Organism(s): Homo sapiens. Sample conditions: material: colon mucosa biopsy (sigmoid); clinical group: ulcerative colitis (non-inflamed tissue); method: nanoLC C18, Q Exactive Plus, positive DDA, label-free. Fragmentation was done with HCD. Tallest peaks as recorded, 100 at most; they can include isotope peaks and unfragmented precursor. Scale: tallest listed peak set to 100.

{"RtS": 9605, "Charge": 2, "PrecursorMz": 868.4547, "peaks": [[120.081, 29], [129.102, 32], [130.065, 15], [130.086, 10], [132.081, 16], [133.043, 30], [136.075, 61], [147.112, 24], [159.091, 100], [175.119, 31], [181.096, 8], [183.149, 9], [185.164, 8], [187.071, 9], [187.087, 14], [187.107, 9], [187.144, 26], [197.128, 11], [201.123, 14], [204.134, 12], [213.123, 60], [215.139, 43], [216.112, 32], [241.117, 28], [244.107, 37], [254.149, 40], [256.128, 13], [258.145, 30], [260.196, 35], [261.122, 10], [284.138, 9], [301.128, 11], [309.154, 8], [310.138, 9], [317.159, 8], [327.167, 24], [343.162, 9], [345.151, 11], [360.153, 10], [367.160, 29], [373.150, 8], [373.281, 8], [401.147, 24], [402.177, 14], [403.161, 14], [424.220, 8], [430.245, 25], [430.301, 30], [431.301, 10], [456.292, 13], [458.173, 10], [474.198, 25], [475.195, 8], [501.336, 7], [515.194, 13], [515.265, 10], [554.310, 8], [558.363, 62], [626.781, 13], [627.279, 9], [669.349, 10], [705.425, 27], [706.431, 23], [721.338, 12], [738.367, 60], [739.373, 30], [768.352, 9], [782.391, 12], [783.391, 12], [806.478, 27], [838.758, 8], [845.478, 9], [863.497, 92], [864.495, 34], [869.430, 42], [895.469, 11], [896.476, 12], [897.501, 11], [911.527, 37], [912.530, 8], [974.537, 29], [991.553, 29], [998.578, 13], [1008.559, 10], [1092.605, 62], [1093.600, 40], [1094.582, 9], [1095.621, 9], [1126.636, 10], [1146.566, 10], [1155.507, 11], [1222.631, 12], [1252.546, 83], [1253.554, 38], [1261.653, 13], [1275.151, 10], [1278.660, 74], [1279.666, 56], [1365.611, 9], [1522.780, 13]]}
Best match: ITGWGETQGTFGAGLLK
How sure: 0.99
Also possible: none
Modifications: none; Chemical formula: C79H122N20O24; Precursor mass error: +0.4 ppm; Explained intensity: 46%; From protein: Plasminogen (PLG, P00747); Position in protein: 701-717; Taxon: Homo sapiens; Neutral mass: 1734.895 Da
What each peak is:
| m/z | ion |
|---|---|
| 120.081 | immonium F |
| 129.102 | y1-H2O |
| 130.086 | y1-NH3 |
| 147.112 | y1 |
| 159.091 | immonium W |
| 187.144 | a2 |
| 197.128 | b2-H2O |
| 215.139 | b2 |
| 254.149 | b3-H2O |
| 260.196 | y2 |
| 301.128 | int(GWG) |
| 373.150 | int(WGE) |
| 373.281 | y3 |
| 402.177 | int(TGWG) |
| 430.301 | y4 |
| 431.301 | y4 M+1 |
| 474.198 | int(WGET) |
| 501.336 | y5 |
| 515.265 | b5 |
| 558.363 | y6 |
| 705.425 | y7 |
| 706.431 | y7 M+1 |
| 806.478 | y8 |
| 845.478 | y9-H2O |
| 863.497 | y9 |
| 864.495 | y9 M+1 |
| 974.537 | y10-NH3 |
| 991.553 | y10 |
| 1092.605 | y11 |
| 1093.600 | y11 M+1 |
| 1261.653 | y13-NH3 |
| 1278.660 | y13 |
| 1279.666 | y13 M+1 |